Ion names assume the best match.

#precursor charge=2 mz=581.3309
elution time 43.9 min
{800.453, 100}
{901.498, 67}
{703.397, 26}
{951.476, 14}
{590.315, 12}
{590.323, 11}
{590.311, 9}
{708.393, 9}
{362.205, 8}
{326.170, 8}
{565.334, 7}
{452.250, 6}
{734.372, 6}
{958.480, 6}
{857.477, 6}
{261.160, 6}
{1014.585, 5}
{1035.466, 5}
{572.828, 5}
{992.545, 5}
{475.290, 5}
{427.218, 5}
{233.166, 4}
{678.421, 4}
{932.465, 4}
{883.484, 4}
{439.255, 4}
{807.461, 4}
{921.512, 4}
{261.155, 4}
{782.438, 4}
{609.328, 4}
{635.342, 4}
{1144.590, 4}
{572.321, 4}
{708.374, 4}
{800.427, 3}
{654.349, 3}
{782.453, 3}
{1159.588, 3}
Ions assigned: 233.17 (a2); 261.16 (b2); 326.17 (int. PLD); 362.21 (b3); 427.22 (int. TPLD); 439.26 (int. PLDI); 475.29 (y4); 572.32 (parent-H2O^2); 590.32 (y5); 654.35 (int. PLDINT); 703.40 (y6); 782.44 (b7-H2O); 800.45 (b7); 883.48 (y8-H2O); 901.50 (y8); 1014.59 (y9)
Shortlist:
1. FLTPLDINTK, 99%
Molecular formula: C54H88N12O16; Calculated monoisotopic mass: 1160.6441 Da; Explained intensity: 66%; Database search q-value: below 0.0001; Protein: Small ribosomal subunit protein bS18 (rpsR, A0A3M7L8P9); Protein positions: 20-29; Order not fixed by the main ion series: N8-K10
Looks chimeric with: GLANEIIFSAK/2 at m/z 581.83, with 452.25 (y4); 565.33 (y5); 678.42 (y6); 807.46 (y7); 992.55 (y9)

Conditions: The sample under study is from Chryseobacterium nematophagum. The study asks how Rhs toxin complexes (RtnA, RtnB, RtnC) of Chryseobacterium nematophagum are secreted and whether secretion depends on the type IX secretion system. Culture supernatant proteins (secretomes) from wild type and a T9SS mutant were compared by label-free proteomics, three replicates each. Conditions of this sample: material: culture supernatant (secreted proteins); time: overnight culture; extract: TCA precipitation. Digestion was done with trypsin. Tandem mass spectra were obtained on timsTOF HT.